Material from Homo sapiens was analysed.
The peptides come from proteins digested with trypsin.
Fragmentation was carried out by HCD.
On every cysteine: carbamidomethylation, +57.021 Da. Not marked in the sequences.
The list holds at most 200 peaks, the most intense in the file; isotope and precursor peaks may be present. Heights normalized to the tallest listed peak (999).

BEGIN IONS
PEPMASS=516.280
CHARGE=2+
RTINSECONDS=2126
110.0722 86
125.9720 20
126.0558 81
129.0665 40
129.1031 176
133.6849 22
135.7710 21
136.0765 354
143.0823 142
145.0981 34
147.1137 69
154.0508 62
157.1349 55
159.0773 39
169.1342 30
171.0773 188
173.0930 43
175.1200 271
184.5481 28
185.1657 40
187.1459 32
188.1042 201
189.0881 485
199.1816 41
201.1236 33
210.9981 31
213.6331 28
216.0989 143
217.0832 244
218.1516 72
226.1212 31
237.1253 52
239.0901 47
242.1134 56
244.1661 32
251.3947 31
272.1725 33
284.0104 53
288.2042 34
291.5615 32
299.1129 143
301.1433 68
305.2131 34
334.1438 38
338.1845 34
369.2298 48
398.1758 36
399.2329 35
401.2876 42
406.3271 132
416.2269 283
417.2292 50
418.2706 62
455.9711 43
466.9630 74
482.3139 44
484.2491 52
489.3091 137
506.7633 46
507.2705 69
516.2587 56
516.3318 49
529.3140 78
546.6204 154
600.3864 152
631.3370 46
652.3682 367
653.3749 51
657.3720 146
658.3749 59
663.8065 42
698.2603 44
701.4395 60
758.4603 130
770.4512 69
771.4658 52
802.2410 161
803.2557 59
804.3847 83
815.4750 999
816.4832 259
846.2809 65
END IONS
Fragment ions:
  175.1200 y1+
  288.2042 y2+
  401.2876 y3+
  600.3864 y5+
  701.4395 y6+
  758.4603 y7+
  815.4750 y8+
  217.0832 b2+
  399.2329 y8-H2O++
  189.0881 a2+
  507.2705 precursor-H2O++
  216.0989 int. GGT
  816.4832 y8+ iso1
Proposed peptide: SEGGTAQLLR
Match confidence: 99%
Close rivals: none found
Theoretical neutral mass: 1030.5407 Da | Backbone bonds with an ion: 7 of 9 | Species: Homo sapiens